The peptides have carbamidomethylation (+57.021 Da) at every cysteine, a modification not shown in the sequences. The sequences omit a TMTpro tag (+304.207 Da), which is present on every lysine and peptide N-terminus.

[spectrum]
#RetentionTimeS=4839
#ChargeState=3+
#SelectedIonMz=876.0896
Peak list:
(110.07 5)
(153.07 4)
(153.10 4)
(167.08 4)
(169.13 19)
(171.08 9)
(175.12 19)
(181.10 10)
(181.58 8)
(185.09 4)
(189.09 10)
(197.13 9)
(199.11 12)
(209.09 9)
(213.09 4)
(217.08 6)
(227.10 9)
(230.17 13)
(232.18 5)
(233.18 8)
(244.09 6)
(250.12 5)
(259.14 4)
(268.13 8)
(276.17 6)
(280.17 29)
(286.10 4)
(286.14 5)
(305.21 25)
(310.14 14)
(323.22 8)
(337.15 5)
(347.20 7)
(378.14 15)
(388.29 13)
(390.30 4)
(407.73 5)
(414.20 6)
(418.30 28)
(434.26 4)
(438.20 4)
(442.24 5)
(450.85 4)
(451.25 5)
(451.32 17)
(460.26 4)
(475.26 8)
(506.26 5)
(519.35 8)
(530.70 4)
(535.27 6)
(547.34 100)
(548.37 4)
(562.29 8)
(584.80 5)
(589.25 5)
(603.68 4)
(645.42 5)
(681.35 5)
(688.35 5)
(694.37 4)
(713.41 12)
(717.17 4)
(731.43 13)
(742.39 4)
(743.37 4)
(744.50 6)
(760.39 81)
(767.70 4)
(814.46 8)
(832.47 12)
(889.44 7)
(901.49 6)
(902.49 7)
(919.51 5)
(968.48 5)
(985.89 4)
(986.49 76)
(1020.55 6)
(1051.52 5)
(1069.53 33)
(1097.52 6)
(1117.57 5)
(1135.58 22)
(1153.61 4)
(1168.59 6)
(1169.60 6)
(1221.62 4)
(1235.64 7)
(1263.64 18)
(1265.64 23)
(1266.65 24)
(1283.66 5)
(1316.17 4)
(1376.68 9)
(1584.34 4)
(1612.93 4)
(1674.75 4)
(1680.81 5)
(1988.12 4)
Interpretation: LEPSTSTDQPVT[Phospho]PEPTSQATR (0.99)
Molecular formula: C101[13C]7H178N27[15N]2O44P
Monoisotopic mass: 2625.2496 Da
Bonds covered: 16 of 20
Source protein: Mediator of DNA damage checkpoint protein 1 (MDC1, Q14676)
Position in protein: 1414-1434
Organism: Homo sapiens
Measured neutral mass: 2625.247 Da
Residues whose order the peaks leave open: P3-S4, P10-T12, P15-T16
Marked peaks: PS-H2O internal = 167.08, PV-CO internal = 169.13, ST-H2O internal = 171.08, y1 = 175.12, PT-H2O internal = 181.10, PS internal = 185.09, ST internal = 189.09, PV internal = 197.13, PT internal = 199.11, EP-H2O internal = 209.09, TD internal = 217.08, EP internal = 227.10, DQ internal = 244.09, y2-NH3 = 259.14, PST-H2O internal = 268.13, y2 = 276.17, PST internal = 286.14, intact tag = 305.21, y3 = 347.20, PVT[Phospho] internal = 378.14, a1 = 390.30, PTSQ internal = 414.20, b1 = 418.30, y4 = 475.26, a2 = 519.35, y10-H3PO4^2 = 535.27, b2 = 547.34, y5 = 562.29, y11-H3PO4^2 = 584.80, PSTSTD internal = 589.25, b4-H2O = 713.41, b4 = 731.43, y7-H2O = 742.39, y7-NH3 = 743.37, y7 = 760.39, b5-H2O = 814.46, b5 = 832.47, y8 = 889.44, b6-H2O = 901.49, b6 = 919.51, y9-H2O = 968.48, y9 = 986.49, b7 = 1020.55, y10-H3PO4 = 1069.53, b8-H2O = 1117.57, b8 = 1135.58, y11-H3PO4 = 1168.59, y11-H3PO4 isotope = 1169.60, a9 = 1235.64, b9 = 1263.64, y12-H3PO4 = 1265.64, y12-H3PO4 isotope = 1266.65

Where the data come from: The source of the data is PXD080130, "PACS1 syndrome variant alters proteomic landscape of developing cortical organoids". Organism of origin: Homo sapiens. The sample: material: cortical organoids. The proteins had been digested by trypsin. These are HCD spectra acquired on Orbitrap Fusion Lumos.